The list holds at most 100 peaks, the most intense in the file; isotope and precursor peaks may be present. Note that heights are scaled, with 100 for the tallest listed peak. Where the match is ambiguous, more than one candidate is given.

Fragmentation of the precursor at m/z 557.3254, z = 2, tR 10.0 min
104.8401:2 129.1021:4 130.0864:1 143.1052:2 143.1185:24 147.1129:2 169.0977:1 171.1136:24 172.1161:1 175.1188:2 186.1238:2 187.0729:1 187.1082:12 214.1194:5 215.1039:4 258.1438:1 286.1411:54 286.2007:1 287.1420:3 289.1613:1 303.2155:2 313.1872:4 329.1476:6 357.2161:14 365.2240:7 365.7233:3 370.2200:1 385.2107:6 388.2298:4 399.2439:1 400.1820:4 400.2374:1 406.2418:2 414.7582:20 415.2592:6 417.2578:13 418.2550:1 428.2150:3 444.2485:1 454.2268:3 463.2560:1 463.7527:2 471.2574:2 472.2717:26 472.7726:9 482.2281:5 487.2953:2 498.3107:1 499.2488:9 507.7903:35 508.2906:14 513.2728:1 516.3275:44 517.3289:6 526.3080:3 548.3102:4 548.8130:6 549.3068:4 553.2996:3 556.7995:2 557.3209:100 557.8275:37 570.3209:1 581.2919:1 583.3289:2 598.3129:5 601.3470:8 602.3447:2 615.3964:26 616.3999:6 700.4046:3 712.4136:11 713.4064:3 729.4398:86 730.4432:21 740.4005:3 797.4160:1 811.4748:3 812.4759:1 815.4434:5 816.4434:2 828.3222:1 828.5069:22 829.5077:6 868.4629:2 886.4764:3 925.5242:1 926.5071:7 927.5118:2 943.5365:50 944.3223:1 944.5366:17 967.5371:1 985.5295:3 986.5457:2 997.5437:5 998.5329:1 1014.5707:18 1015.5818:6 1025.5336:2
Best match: VADVNVVNRK - 99%
Modified residues: none
Precursor mass error: +5.4 ppm
Intensity explained: 90%
Bond coverage: 9 of 9
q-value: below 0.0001
Protein match: Large ribosomal subunit protein uL23 (rplW, Q72CH8)
Taxon: Nitratidesulfovibrio vulgaris
Observed mass: 1112.636 Da
Order not fixed by the main ion series: none
Assignments:
- 129.10: y1-H2O
- 130.09: y1-NH3
- 143.12: a2
- 147.11: y1
- 171.11: b2
- 172.12: b2 M+1
- 186.12: internal VN-CO
- 187.07: internal AD
- 187.11: internal DV-CO
- 214.12: internal VN
- 215.10: internal DV
- 258.14: a3
- 286.14: b3
- 287.14: b3 M+1
- 303.22: y2
- 313.19: internal VNV
- 329.15: internal DVN
- 357.22: a4
- 365.22: y6^2+
- 365.72: y6^2+ M+1
- 370.22: internal VNR
- 385.21: b4
- 400.18: internal ADVN
- 406.24: y7-NH3^2+
- 414.76: y7^2+
- 415.26: y7^2+ M+1
- 417.26: y3
- 428.22: internal DVNV
- 471.26: a5
- 472.27: y8^2+
- 472.77: y8^2+ M+1
- 482.23: b5-NH3
- 499.25: b5
- 507.79: y9^2+
- 508.29: y9^2+ M+1
- 516.33: y4
- 517.33: y4 M+1
- 548.81: precursor-NH3^2+
- 557.32: precursor^2+
- 557.83: precursor^2+ M+1
- 581.29: b6-NH3
- 615.40: y5
- 616.40: y5 M+1
- 712.41: y6-NH3
- 729.44: y6
- 730.44: y6 M+1
- 811.47: y7-NH3
- 812.48: y7-NH3 M+1
- 828.51: y7
- 829.51: y7 M+1
- 925.52: y8-H2O
- 926.51: y8-NH3
- 927.51: y8-NH3 M+1
- 943.54: y8
- 944.54: y8 M+1
- 967.54: b9
- 997.54: y9-NH3
- 1014.57: y9
- 1015.58: y9 M+1

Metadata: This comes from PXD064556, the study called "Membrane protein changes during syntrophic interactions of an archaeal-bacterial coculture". The study's record names Nitratidesulfovibrio vulgaris str. Hildenborough and Methanococcus maripaludis S2. Sample details: material: whole cells; medium: CCMA medium, anaerobic, 37 °C; time: stationary phase. Digestion was done with trypsin. Instrument: Orbitrap Exploris 480 (fragmentation by HCD).